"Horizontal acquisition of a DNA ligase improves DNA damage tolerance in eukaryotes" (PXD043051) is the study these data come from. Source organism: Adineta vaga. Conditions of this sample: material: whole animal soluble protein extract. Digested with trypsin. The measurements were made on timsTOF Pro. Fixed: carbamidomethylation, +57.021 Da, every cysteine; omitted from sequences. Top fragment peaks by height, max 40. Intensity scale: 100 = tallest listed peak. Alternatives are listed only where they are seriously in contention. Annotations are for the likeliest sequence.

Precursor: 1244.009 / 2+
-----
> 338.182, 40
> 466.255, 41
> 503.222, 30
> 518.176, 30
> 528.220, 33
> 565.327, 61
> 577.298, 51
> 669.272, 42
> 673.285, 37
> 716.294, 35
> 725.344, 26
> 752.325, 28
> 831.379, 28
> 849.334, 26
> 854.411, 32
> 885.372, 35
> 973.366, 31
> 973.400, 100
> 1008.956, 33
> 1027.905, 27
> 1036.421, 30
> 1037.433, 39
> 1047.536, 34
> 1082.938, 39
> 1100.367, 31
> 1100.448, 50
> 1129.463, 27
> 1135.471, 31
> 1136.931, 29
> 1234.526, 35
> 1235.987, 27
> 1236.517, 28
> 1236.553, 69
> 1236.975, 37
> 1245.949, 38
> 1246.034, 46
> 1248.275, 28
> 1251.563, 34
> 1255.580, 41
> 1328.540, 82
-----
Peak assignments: y_2 +YR at 338.182; y_5 +CVQ at 725.344; y_6 +C at 885.372; y_10 at 1328.540; y_15²⁺ at 1036.421; y_16²⁺ +Q at 1100.448; b_8 at 973.400; y_15-NH3²⁺ at 1027.905
ID: SEAQQWQDWAEENCCVQYR (0.90)
Mods: only the fixed ones; Molecular formula: C104H147N31O37S2; Calculated mass: 2486.0016 Da; Explained intensity: 25%; Backbone bonds with an ion: 7 of 18; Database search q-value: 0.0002; Precursor neutral mass: 2486.003 Da; Order not fixed by the main ion series: S1-A3, Q5-D8, A10-N13, C15-Q17, Y18-R19